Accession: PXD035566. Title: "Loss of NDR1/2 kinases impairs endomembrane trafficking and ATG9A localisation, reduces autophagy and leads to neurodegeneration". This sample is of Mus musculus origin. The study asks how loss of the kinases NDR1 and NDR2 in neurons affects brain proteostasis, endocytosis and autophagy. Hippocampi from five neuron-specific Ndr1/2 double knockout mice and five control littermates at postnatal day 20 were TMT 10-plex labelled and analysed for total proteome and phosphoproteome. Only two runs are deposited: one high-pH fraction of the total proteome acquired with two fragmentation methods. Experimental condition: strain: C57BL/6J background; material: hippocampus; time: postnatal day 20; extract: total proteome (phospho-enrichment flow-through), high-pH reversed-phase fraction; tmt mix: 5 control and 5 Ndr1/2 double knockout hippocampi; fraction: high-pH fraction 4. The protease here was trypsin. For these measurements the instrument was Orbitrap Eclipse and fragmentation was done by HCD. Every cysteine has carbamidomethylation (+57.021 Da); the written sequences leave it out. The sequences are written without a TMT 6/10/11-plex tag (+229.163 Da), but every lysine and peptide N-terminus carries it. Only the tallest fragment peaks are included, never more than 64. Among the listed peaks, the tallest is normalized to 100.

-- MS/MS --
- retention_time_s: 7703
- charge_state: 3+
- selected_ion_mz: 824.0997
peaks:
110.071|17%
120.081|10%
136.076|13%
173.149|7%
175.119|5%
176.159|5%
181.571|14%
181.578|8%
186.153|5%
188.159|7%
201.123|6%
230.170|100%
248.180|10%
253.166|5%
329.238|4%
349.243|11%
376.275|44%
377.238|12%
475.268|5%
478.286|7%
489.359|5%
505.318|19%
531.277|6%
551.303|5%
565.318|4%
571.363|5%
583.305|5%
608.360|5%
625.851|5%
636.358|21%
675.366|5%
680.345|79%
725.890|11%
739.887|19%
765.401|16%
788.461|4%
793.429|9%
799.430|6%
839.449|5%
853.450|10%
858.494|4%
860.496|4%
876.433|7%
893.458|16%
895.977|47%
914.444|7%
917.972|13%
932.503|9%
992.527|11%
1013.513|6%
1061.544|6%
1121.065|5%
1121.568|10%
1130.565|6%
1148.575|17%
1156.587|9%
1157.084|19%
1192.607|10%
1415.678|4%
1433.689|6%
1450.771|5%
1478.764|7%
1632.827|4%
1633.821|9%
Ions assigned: y1 +K 376.275, y2 +E 505.318, y2^2 253.166, y3 +M 636.358, y4 +E 765.401, y5 +Q 893.458, y6 +V 992.527, y7 +E 1121.568, y8 +A 1192.607, y13^2 895.977, b1 +F 377.238, b2 +T 478.286, b3 +S 565.318, b4 +D 680.345, b5 +L 793.429, b6^2 +R 475.268, b8^2 +ES 583.305, b10^2 +IA 675.366, b11 +E 1478.764, b11^2 739.887, b13^2 +VQ 853.450, b14^2 +E 917.972, y5-NH3 876.433, b6-NH3 932.503, b7-NH3 1061.544, b7-NH3^2 531.277, b8-NH3 1148.575, a1 349.243, a11 1450.771, int SI 201.123, immonium F 120.081, tag ion 230.170
Best hit: FTSDLRESIAEVQEMEK
Estimated confidence: very high, 99%
Molecular formula: C101[13C]8H178N24[15N]2O36S
Theoretical neutral mass: 2469.2827 Da
Bonds covered: 15 of 16
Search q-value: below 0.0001
Protein match: IQ motif and SEC7 domain-containing protein 2 (Iqsec2, Q5DU25)
Position in protein: 1062-1078
Taxon: Mus musculus
Observed mass: 2469.277 Da
Order not shown by the fragments: E7-S8